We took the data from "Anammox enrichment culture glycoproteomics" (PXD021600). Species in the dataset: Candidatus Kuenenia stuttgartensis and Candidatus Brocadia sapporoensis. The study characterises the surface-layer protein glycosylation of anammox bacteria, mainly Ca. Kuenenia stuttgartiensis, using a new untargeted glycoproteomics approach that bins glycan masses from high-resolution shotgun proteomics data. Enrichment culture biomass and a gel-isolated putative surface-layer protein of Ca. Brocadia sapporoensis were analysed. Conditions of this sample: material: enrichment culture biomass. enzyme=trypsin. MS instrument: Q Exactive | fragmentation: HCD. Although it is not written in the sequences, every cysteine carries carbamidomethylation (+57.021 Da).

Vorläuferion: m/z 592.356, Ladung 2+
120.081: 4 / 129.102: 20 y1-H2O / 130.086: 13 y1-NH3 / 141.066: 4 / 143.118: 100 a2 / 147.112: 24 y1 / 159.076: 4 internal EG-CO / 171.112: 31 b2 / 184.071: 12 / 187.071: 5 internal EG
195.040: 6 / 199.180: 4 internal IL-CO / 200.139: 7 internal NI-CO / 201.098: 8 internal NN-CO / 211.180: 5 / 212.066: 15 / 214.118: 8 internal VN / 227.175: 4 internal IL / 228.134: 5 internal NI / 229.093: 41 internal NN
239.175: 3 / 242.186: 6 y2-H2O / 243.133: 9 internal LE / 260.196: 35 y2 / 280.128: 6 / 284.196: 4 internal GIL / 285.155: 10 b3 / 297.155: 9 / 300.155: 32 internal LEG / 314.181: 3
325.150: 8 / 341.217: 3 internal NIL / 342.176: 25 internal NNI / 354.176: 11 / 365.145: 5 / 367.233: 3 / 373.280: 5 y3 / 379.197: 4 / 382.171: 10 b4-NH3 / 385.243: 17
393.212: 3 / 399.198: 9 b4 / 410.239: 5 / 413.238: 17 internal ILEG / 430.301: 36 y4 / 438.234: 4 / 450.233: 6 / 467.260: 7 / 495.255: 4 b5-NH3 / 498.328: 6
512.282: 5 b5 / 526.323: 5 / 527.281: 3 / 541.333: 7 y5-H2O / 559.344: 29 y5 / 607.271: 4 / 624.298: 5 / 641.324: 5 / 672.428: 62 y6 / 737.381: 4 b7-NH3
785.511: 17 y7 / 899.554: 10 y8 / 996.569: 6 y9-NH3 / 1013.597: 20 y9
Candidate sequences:
* AVNNILEGILK (confident, 99%)
Elemental formula: C53H94N14O16 | Explained intensity: 79% | Bond coverage: 9 of 10 | Stretches of unproven order: A1-V2